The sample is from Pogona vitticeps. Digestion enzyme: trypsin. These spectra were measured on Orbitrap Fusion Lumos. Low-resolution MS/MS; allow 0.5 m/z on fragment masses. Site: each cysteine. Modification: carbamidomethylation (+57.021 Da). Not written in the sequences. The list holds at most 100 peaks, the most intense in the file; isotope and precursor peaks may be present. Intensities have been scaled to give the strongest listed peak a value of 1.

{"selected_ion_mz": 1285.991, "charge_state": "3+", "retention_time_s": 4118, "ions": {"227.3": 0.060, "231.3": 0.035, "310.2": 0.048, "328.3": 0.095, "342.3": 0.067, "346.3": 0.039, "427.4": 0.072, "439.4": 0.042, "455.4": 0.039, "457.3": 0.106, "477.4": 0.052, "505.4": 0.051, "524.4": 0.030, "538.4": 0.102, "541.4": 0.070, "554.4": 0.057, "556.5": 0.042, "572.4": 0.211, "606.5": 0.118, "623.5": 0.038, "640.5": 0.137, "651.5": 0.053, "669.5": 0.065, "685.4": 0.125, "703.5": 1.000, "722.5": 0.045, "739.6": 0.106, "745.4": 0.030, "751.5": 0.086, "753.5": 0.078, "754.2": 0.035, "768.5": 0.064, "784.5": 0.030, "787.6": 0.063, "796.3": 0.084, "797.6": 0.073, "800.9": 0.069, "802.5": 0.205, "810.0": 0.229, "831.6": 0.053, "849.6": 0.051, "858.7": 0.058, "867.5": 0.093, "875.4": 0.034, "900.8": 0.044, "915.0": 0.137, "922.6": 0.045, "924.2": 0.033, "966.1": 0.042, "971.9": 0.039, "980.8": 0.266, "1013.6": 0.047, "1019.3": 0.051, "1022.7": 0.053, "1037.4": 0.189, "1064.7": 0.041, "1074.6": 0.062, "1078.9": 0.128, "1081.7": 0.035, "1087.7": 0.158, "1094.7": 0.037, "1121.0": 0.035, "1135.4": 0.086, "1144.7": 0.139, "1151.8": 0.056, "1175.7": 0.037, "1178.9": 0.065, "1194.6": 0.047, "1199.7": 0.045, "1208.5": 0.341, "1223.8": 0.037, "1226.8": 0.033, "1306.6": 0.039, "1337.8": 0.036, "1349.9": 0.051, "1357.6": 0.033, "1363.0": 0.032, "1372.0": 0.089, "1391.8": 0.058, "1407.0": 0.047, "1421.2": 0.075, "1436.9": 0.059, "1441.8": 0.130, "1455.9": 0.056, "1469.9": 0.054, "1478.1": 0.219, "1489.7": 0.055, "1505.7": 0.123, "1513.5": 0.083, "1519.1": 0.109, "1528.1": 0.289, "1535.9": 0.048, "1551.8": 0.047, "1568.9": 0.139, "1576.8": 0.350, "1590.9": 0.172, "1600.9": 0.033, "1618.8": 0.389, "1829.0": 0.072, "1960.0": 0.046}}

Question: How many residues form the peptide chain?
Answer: 34 residues in total.

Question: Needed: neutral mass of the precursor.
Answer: First m/z − 1.00728, then × 3: 3854.951 Da.

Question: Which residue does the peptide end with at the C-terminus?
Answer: That is leucine or isoleucine (L/I).

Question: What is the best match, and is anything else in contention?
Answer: SFNRTPKGWTSENIPIMITIQPTEVNVVPETEDL, firm

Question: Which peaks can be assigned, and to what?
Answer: 505.4 (b4), 606.5 (b5 or y5), 685.4 (b6-H2O or y6-H2O), 703.5 (y6 or b6), 753.5 (b13++), 784.5 (y7-H2O), 802.5 (y7), 810.0 (b14++), 831.6 (b7), 858.7 (b15++), 915.0 (b16++ or b24+++), 980.8 (b17++), 1037.4 (b18++), 1074.6 (b9), 1087.7 (b19++), 1135.4 (b20-H2O++), 1175.7 (b10), 1208.5 (b21++), 1372.0 (b24++), 1391.8 (b12), 1441.8 (y13), 1505.7 (b13), 1519.1 (b27-H2O++), 1528.1 (b27++), 1551.8 (y14-H2O), 1590.9 (a14), 1600.9 (b14-H2O), 1618.8 (b14), 1829.0 (b16), 1960.0 (b17)

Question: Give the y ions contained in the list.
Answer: y7 and y13.

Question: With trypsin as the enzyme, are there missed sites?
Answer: Cleavage did not occur after R4 and K7; the total is 2.

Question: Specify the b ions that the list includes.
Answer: b4, b7, b9, b10, b12, b13, b14, b15, b16, b17, b18, b19, b21, b24 and b27.

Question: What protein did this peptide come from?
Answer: Myozenin-2 (MYOZ2, A0A6J0STT9), residues 234 to 267.